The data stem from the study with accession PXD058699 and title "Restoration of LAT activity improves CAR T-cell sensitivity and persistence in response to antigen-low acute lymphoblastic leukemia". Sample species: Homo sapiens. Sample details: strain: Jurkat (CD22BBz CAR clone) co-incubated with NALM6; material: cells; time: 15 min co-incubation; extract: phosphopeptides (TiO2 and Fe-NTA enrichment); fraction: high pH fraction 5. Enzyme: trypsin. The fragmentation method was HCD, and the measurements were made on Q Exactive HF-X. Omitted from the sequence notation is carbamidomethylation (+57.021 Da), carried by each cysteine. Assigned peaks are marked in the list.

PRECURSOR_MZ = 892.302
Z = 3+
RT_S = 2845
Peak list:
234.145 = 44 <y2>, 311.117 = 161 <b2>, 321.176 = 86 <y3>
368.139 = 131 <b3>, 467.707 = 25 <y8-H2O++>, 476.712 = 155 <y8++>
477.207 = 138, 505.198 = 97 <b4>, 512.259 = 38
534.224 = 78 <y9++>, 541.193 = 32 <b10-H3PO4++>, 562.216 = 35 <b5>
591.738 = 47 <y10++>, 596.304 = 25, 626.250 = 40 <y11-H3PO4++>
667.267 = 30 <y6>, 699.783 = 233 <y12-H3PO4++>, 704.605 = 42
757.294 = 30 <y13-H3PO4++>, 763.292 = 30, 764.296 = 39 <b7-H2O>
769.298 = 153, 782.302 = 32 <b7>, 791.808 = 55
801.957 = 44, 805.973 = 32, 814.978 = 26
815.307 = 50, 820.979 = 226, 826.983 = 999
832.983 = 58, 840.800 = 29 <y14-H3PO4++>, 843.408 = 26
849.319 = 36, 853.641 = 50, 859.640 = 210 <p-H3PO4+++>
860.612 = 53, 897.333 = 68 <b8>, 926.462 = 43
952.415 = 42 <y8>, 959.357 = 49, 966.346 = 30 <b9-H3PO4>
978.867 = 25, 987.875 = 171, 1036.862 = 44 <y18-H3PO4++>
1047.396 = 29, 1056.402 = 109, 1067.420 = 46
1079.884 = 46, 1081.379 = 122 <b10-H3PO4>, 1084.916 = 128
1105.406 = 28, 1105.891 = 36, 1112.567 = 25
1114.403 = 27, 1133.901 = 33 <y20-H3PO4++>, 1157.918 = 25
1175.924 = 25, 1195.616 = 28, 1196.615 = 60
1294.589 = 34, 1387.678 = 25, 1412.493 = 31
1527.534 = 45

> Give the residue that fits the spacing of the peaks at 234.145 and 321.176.
The difference is 87.031, which corresponds to serine (S), residue mass 87.032.

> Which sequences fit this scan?
  (ac)-MHGHGGYDS(ph)DFS(ph)DDERCGESSK (prob. 0.99)

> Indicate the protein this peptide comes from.
Protein FRA10AC1 (FRA10AC1, Q70Z53), residues 1 to 22.

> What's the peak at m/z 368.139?
m/z 368.139, ion b3, the first 3 residues (MHG), charge 1+.